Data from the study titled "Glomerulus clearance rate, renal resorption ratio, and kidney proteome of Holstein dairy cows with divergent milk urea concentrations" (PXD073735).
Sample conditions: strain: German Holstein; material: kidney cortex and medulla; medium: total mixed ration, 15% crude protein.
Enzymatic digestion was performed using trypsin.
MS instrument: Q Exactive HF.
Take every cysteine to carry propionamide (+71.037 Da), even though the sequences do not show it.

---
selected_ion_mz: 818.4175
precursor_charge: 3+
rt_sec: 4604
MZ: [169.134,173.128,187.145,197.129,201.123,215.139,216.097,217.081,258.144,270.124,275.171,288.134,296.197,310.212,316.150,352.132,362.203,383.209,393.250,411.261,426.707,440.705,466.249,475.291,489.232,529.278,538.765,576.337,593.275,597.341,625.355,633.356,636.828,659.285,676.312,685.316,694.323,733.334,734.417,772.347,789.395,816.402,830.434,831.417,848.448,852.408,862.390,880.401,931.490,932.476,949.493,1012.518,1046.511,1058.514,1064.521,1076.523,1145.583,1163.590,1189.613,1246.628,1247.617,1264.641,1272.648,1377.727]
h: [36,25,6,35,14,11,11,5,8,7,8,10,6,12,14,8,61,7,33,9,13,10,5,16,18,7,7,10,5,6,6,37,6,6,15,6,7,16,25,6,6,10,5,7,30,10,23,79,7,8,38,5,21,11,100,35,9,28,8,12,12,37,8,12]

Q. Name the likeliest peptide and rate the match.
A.
  WTLQM(ox)GFPVITVDTNTGTISQK, probability 99%

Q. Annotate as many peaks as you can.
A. 169.134 -> PV-CO internal | 173.128 -> TV-CO internal | 187.145 -> TL-CO internal | 197.129 -> PV internal | 201.123 -> TV internal | 215.139 -> TL internal | 216.097 -> TN internal | 217.081 -> DT internal | 258.144 -> y2-NH3+ | 270.124 -> b2-H2O+ | 275.171 -> y2+ | 288.134 -> b2+ | 310.212 -> PVI internal | 316.150 -> TVD internal | 352.132 -> M(ox)GF internal | 362.203 -> y3+ | 383.209 -> b3-H2O+ | 411.261 -> PVIT internal | 466.249 -> y9-H2O++ | 475.291 -> y4+ | 529.278 -> b4+ | 576.337 -> y5+ | 625.355 -> PVITVD internal | 633.356 -> y6+ | 659.285 -> b5-NH3+ | 676.312 -> b5+ | 733.334 -> b6+ | 816.402 -> b7-CH4SO+ | 830.434 -> y8-H2O+ | 831.417 -> y8-NH3+ | 848.448 -> y8+ | 852.408 -> a7+ | 862.390 -> b7-H2O+ | 880.401 -> b7+ | 931.490 -> y9-H2O+ | 932.476 -> y9-NH3+ | 949.493 -> y9+ | 1012.518 -> b9-CH4SO+ | 1046.511 -> y10-H2O+ | 1058.514 -> b9-H2O+ | 1064.521 -> y10+ | 1076.523 -> b9+ | 1145.583 -> y11-H2O+ | 1163.590 -> y11+ | 1189.613 -> b10+ | 1246.628 -> y12-H2O+ | 1247.617 -> y12-NH3+ | 1264.641 -> y12+ | 1272.648 -> b11-H2O+ | 1377.727 -> y13+

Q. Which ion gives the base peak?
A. m/z 1064.521 corresponds to y10+, i.e. the last 10 residues (DTNTGTISQK), charge 1+.

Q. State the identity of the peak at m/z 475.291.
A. The peak at m/z 475.291 is y4+: the last 4 residues (ISQK), charge 1+.

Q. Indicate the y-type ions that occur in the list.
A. y2, y3, y4, y5, y6, y8, y9, y10, y11, y12 and y13.

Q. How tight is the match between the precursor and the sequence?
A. -0.1 ppm, based on a calculated m/z of 818.4175.